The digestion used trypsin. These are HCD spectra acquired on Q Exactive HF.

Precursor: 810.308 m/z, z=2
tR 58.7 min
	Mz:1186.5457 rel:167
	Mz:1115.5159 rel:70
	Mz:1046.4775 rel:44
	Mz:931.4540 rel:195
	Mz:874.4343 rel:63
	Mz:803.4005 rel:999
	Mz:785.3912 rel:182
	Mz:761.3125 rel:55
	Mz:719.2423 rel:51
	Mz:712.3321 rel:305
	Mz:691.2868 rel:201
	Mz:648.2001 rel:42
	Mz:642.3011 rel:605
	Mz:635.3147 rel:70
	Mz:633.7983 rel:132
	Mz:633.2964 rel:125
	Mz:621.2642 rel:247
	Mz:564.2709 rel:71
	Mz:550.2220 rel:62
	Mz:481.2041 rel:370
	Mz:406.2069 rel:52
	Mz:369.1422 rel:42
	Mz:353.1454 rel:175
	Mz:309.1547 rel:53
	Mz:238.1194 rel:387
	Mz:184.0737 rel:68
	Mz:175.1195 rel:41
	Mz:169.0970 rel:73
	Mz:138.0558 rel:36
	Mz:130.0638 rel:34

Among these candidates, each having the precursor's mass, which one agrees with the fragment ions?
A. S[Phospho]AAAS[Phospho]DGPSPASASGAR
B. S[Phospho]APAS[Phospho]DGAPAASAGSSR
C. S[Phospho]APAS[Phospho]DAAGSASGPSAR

Answer: B, S[Phospho]APAS[Phospho]DGAPAASAGSSR. Matched ions (b and y): 3 for A, 9 for B and 4 for C.

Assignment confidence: 99%
Peak annotations: 803.4005 is y9; 642.3011 is y15-H3PO4++; 238.1194 is b3-H3PO4; 691.2868 is y15++; 931.4540 is y11; 785.3912 is y9-H2O; 1186.5457 is y14-H3PO4; 169.0970 is int. AP; 564.2709 is y6; 635.3147 is y7; 1115.5159 is y13-H3PO4; 874.4343 is y10; 761.3125 is precursor-H3PO4++; 309.1547 is b4-H3PO4; 406.2069 is y4; 719.2423 is b8-H3PO4; 1046.4775 is y12; 648.2001 is b7-H3PO4; 175.1195 is y1